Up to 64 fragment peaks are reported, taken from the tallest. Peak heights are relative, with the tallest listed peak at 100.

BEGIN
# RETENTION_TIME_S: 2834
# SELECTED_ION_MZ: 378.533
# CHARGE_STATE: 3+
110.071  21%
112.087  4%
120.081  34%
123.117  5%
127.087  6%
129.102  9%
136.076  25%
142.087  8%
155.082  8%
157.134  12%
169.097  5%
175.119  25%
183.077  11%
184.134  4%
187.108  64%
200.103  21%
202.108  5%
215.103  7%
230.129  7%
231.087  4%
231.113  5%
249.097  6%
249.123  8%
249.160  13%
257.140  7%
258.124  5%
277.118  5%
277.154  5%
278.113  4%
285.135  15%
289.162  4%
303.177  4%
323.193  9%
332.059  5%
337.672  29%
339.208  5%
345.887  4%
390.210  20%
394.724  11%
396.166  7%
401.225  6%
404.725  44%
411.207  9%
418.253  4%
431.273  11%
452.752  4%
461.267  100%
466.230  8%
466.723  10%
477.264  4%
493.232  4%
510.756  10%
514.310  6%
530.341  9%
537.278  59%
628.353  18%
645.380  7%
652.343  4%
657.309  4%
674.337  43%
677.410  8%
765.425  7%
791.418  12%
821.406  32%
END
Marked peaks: 175.119: y1 +R, 289.162: y2 +N, 390.210: y3 +T, 537.278: y4 +F, 674.337: y5 +H, 337.672: y5^2+, 821.406: y6 +F, 411.207: y6^2+, 510.756: y8^2+ +AQ, 657.309: y5-17, 466.230: y7-18^2+, 466.723: y7-17^2+, 157.134: a2, 110.071: Imm-H, 112.087: Imm-R-17, 120.081: Imm-F
Plausible peptides:
- LAQFHFTNR | near certain
Elemental formula: C52H76N16O13 | Bond coverage: 7 of 8 | Source protein: Prostate tumor-overexpressed gene 1 protein (PTOV1, Q86YD1) | Measured neutral mass: 1132.577 Da

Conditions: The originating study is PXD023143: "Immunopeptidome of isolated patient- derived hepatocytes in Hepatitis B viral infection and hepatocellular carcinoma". Origin (species): Homo sapiens. Recorded for this sample: extract: HLA-I bound peptides (immunoprecipitation). Prep note: protease digestion skipped. Note that the data were acquired on Orbitrap Fusion Lumos with HCD fragmentation.